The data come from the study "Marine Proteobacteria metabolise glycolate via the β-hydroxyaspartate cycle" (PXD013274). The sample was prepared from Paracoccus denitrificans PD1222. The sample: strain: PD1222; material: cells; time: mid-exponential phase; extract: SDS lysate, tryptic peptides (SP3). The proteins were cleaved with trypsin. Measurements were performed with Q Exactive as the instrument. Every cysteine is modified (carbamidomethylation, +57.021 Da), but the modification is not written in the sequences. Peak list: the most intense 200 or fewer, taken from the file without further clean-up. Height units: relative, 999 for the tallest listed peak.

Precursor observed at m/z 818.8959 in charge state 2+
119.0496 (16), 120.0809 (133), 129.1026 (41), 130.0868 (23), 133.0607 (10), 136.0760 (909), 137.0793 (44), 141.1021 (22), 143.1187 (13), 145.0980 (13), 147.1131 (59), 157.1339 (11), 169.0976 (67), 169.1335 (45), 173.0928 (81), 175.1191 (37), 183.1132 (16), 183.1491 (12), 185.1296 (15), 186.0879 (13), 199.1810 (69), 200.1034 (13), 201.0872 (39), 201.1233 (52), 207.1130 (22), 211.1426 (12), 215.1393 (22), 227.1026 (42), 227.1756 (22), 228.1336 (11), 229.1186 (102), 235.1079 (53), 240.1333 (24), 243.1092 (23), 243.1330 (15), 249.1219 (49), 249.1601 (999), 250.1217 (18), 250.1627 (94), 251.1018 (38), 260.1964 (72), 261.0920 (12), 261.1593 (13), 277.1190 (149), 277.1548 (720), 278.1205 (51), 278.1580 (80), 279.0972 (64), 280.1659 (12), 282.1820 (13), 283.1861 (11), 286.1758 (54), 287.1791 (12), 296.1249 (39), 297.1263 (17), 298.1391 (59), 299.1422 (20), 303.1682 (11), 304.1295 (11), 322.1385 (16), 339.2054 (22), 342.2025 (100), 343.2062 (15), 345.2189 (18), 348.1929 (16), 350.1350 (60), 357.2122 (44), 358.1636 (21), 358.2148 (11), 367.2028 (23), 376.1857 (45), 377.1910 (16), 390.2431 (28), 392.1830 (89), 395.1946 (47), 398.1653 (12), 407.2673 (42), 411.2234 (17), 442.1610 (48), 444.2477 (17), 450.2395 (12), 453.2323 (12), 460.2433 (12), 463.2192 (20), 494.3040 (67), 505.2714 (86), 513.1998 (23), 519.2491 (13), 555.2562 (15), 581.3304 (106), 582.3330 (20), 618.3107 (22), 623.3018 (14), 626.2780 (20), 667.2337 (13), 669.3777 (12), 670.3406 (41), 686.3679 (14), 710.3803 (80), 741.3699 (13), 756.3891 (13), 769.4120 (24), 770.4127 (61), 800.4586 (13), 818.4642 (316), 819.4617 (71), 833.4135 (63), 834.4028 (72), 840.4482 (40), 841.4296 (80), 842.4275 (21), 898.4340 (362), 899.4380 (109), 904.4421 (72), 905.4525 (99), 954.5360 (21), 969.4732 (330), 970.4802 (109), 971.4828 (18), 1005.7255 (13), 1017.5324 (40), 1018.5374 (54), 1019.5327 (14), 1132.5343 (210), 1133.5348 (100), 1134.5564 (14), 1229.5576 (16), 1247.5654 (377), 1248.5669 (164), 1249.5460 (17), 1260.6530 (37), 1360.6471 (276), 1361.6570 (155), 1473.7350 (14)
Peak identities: 120.0809 [imm(F)]; 129.1026 [y1-18]; 130.0868 [y1-17]; 136.0760 [imm(Y)]; 137.0793 [imm(Y) M+1]; 147.1131 [y1]; 199.1810 [int(LI-28)]; 201.1233 [int(ID-28)]; 207.1130 [int(YA-28)]; 227.1756 [int(LI)]; 229.1186 [int(ID)]; 235.1079 [int(YA)]; 249.1601 [a2]; 250.1627 [a2 M+1]; 251.1018 [int(DY-28)]; 260.1964 [y2]; 261.0920 [int(ME)]; 261.1593 [int(FL)]; 277.1548 [b2]; 278.1580 [b2 M+1]; 279.0972 [int(DY)]; 304.1295 [int(SSF-18)]; 322.1385 [int(SSF)]; 342.2025 [int(LID)]; 343.2062 [int(LID) M+1]; 348.1929 [int(SFL)]; 350.1350 [int(DYA)]; 390.2431 [b3]; 392.1830 [int(IDY)]; 407.2673 [y3]; 463.2192 [int(IDYA)]; 494.3040 [y4]; 505.2714 [b4]; 581.3304 [y5]; 582.3330 [y5 M+1]; 710.3803 [y6]; 898.4340 [y8]; 899.4380 [y8 M+1]; 969.4732 [y9]; 970.4802 [y9 M+1]; 971.4828 [y9 M+2]; 1132.5343 [y10]; 1133.5348 [y10 M+1]; 1229.5576 [y11-18]; 1247.5654 [y11]; 1248.5669 [y11 M+1]; 1360.6471 [y12]; 1361.6570 [y12 M+1]; 1473.7350 [y13]
Candidate: YLIDYAGMESSFLK (0.90)
Calculated monoisotopic mass: 1635.7854 Da
Backbone bonds with an ion: 12 of 13
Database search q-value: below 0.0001
Precursor neutral mass: 1635.777 Da
Residues whose order the peaks leave open: G7-M8
Probable co-eluting peptide: FEVELIAPIAM(+15.99)EEK (2+, m/z 817.92): 277.1190 [b2]; 376.1857 [b3]; 618.3107 [b5]; 833.4135 [y7]; 904.4421 [y8]; 1017.5324 [y9]